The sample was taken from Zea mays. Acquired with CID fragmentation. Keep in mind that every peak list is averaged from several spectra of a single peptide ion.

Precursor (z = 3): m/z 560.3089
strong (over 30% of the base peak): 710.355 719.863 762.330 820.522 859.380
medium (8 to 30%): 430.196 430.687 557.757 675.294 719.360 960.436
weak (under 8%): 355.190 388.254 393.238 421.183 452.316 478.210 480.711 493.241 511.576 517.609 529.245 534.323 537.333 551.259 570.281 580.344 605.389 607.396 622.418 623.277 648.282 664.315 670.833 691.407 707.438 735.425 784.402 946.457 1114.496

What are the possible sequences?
{"IKPLLGPTPSDEQQR": "high, 99%"}

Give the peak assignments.
y7-H2O^2 421.183; y7^2 430.196; b4 452.316; y8^2 480.711; y9^2 529.245; y10^2 557.757; b6-NH3 605.389; b6 622.418; y12^2 670.833; y5 675.294; y13-H2O^2 710.355; y13^2 719.360; y13^2 M+1 719.863; y6 762.330; b8 820.522; y7 859.380; y8 960.436; y10 1114.496